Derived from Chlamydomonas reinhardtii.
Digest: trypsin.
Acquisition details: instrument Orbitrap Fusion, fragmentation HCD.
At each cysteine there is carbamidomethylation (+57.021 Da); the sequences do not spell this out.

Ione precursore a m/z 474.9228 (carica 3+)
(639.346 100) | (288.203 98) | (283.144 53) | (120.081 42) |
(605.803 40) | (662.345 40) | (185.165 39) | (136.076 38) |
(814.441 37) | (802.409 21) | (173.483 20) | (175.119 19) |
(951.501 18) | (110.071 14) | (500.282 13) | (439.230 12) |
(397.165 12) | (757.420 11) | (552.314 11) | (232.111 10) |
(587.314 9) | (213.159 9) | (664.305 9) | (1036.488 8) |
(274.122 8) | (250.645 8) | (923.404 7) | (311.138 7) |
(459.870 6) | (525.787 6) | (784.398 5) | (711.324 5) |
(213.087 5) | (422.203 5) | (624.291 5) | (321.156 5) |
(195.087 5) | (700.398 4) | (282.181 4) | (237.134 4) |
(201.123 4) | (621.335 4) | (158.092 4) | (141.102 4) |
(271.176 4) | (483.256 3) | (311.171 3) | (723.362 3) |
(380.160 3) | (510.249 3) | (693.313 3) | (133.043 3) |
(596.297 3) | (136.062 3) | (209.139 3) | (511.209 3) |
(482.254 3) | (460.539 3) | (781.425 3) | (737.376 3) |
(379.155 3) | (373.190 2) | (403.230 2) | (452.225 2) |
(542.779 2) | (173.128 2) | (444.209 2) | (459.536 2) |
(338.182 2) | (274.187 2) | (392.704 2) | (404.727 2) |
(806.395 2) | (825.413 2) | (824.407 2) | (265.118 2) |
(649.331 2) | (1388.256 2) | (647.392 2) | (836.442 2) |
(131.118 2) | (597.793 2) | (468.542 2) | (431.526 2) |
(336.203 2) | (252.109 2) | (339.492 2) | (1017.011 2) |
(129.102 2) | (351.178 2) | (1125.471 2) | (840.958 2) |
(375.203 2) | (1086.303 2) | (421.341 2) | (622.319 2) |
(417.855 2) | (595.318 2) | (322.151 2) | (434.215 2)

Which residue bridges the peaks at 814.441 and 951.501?
The spacing comes out at 137.060. That corresponds to histidine (H), residue mass 137.059.

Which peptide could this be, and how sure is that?
VLCVHGGLSPDIR, probability 99%

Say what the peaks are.
110.071 (immonium H), 133.043 (immonium C(cam)), 158.092 (y1-17), 173.128 (int(LS-28)), 175.119 (y1), 185.165 (a2), 195.087 (int(HG)), 201.123 (int(LS)), 209.139 (int(VH-28)), 213.087 (int(PD)), 213.159 (b2), 237.134 (int(VH)), 250.645 (y4(2+)), 252.109 (int(HGG)), 271.176 (y2-17), 274.122 (int(LC)), 288.203 (y2), 351.178 (int(VHGG)), 373.190 (b3), 397.165 (int(CVH)), 403.230 (y3), 483.256 (y4-17), 500.282 (y4), 510.249 (int(LCVH)), 525.787 (y10(2+)), 587.314 (y5), 605.803 (y11(2+)), 662.345 (y12(2+)), 700.398 (y6), 723.362 (b7), 757.420 (y7), 814.441 (y8), 836.442 (b8), 951.501 (y9)